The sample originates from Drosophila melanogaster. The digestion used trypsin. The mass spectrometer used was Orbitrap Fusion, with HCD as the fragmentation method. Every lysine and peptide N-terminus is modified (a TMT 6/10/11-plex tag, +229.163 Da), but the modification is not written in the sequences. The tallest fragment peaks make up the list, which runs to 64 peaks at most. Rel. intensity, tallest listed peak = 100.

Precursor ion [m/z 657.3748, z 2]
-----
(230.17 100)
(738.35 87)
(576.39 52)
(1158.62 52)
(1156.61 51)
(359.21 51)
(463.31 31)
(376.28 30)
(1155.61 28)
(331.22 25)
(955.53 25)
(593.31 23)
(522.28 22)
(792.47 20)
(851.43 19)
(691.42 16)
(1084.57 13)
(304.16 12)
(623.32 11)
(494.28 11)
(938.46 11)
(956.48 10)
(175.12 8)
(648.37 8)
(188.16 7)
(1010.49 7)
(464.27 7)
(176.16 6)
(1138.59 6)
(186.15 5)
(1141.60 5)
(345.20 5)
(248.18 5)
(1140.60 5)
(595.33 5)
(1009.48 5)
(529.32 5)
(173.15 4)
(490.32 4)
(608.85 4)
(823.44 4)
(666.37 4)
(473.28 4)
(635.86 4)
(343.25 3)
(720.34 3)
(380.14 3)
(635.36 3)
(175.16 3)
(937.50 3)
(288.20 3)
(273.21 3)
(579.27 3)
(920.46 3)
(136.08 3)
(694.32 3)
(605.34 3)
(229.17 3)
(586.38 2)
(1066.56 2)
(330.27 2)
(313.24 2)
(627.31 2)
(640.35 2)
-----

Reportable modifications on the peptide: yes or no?
Negative.

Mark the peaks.
intact tag = 230.17; b4 = 738.35; y3 = 576.39; b1 = 359.21; y2 = 463.31; y1 = 376.28; a1 = 331.22; y6 = 955.53; b2 = 522.28; y5 = 792.47; b5 = 851.43; y4 = 691.42; b3 = 623.32; a2 = 494.28; b6 = 938.46; precursor-H2O^2 = 648.37; a3 = 595.33; a5 = 823.44; b4-H2O = 720.34; internal YTD = 380.14; b6-H2O = 920.46; immonium Y = 136.08

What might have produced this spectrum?
#1 EYTDLSK 0.90

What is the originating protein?
PAT complex subunit CCDC47 (CG17593, Q8SZL8), residues 277 to 283 (other genes whose proteins hold it: 1).

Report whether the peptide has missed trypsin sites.
Missed cleavages: none.

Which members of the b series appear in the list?
b1, b2, b3, b4, b5 and b6.